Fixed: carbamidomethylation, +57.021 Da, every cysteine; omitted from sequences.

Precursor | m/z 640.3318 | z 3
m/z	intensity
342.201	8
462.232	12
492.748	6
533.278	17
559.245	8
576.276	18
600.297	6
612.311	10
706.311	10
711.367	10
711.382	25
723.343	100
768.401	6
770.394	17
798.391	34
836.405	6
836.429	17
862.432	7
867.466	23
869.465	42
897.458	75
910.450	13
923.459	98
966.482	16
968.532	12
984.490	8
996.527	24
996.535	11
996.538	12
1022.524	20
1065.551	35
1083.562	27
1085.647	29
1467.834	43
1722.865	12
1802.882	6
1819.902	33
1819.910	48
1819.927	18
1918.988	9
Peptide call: VPTRQEWVSIFNNSNK
Assignment confidence: near certain
Monoisotopic mass: 1917.9697 Da; Mass error: +2.0 ppm; Explained intensity: 72%
Marked peaks: 723.343: y(6); 923.459: y(8); 897.458: b(7); 1819.910: y(15); 869.465: a(7); 1065.551: b(9)-H2O; 798.391: int(PTRQEW); 1083.562: b(9); 711.382: b(6); 996.527: b(8); 1022.524: y(9); 576.276: y(5); 836.429: y(7); 533.278: b(9)-H2O++; 910.450: y(15)++; 968.532: a(8); 462.232: y(4); 1722.865: y(14); 612.311: int(PTRQE); 706.311: y(6)-NH3; 1918.988: parent; 559.245: y(5)-NH3; 1802.882: y(15)-NH3

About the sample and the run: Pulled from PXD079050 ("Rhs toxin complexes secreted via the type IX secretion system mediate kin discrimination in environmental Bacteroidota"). Species of origin: Chryseobacterium nematophagum. Sample details: material: culture supernatant (secreted proteins); genotype: wild type; time: overnight culture; extract: TCA precipitation. The digest was prepared with trypsin. What were the spectra measured on? timsTOF HT.